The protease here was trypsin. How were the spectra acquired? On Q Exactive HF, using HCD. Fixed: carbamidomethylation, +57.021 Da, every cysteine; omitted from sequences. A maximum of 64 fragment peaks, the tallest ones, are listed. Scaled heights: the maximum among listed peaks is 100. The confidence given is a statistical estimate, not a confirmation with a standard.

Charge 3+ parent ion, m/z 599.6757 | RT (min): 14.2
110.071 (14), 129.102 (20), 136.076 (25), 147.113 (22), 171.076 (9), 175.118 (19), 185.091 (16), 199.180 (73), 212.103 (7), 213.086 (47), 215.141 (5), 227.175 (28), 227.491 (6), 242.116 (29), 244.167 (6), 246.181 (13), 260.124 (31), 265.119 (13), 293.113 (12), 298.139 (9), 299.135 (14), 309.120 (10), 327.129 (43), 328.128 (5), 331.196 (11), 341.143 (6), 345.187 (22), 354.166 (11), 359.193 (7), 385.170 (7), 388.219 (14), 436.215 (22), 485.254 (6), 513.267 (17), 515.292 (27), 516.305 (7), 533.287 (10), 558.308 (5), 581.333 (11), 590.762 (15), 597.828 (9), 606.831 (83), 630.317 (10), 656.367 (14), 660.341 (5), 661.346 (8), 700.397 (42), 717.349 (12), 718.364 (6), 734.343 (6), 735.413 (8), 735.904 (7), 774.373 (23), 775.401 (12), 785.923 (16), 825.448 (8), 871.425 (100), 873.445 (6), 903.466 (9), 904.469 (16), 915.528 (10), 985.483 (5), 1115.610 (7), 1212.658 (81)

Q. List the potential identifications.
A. LLTSAVPAESKPSKPSGK - almost certain

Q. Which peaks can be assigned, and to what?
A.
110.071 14 ?
129.102 20 y1-H2O
136.076 25 ?
147.113 22 y1
171.076 9 ?
175.118 19 ?
185.091 16 ?
199.180 73 a2
212.103 7 ?
213.086 47 ?
215.141 5 ?
227.175 28 b2
227.491 6 ?
242.116 29 int. PSG
244.167 6 ?
246.181 13 ?
260.124 31 int. TSA
265.119 13 ?
293.113 12 ?
298.139 9 int. PAE
299.135 14 ?
309.120 10 ?
327.129 43 ?
328.128 5 ?
331.196 11 ?
341.143 6 ?
345.187 22 ?
354.166 11 ?
359.193 7 int. TSAV
385.170 7 int. PAES
388.219 14 y4
436.215 22 ?
485.254 6 ?
513.267 17 int. PAESK
515.292 27 ?
516.305 7 y5
533.287 10 ?
558.308 5 y11++
581.333 11 ?
590.762 15 ?
597.828 9 y12-H2O++
606.831 83 y12++
630.317 10 ?
656.367 14 y13++
660.341 5 ?
661.346 8 ?
700.397 42 y7
717.349 12 ?
718.364 6 ?
734.343 6 ?
735.413 8 y15++
735.904 7 ?
774.373 23 ?
775.401 12 ?
785.923 16 y16++
825.448 8 ?
871.425 100 ?
873.445 6 ?
903.466 9 ?
904.469 16 ?
915.528 10 y9
985.483 5 ?
1115.610 7 y11
1212.658 81 y12

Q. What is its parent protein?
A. Calpastatin (CAST, P20811), residues 113 to 130 (shared; other genes: 1).

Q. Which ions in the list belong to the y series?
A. y1, y4, y5, y7, y9, y11, y12, y13, y15 and y16.